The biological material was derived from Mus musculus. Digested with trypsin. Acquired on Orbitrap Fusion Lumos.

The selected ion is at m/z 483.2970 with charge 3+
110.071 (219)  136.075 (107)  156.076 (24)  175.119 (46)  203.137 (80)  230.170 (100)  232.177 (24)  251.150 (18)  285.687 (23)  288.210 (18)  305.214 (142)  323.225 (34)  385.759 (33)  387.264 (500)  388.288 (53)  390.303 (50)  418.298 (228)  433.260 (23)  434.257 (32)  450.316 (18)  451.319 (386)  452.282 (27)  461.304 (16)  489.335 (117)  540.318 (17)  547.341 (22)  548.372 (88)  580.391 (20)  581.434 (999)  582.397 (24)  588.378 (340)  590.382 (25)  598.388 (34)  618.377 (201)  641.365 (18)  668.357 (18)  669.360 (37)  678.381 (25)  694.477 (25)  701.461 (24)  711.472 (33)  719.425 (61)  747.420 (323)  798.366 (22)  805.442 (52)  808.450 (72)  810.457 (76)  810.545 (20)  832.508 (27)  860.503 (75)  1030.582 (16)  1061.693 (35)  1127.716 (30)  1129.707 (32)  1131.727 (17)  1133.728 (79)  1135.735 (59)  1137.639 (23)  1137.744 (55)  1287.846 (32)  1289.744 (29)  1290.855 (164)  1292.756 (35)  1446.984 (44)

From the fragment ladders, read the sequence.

The precursor at m/z 483.2970 with charge 3+ has a neutral mass of 1446.869 Da.

y series, C-terminal end first, starting from the mass of water plus a proton (19.018):
y1 451.319: +432.301 = K(+304.21)
y2 588.378: +137.059 = H
y3 701.461: +113.083 = L/I
y 1030.582: +329.121 = residues not identified by this step
Final y -> MH+: 417.29 = L/I with the terminal +304.21

Starting from a proton (1.007), the b series reads from the N-terminus:
b1 418.298: +417.291 = L/I with the terminal +304.21
b2 489.335: +71.037 = A
b3 618.377: +129.042 = E
b4 747.420: +129.043 = E
b5 860.503: +113.083 = L/I
Going from the last b ion to the whole peptide (MH+ minus water): 569.36 = a gap, perhaps H + K(+304.21)

The matching sequence is (tmtpro)-LAEELHK(tmtpro), which has a calculated mass of 1446.869 Da. The masses do not tell L from I, so that choice is not read from the ladders.

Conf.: 99%
Annotated peaks:
* 451.319 = y1
* 588.378 = y2
* 701.461 = y3
* 1030.582 = y6
* 418.298 = b1
* 489.335 = b2
* 618.377 = b3
* 747.420 = b4
* 860.503 = b5
* 390.303 = a1
* 590.382 = a3
* 719.425 = a4
* 832.508 = a5
* 110.071 = imm H
* 305.214 = intact tag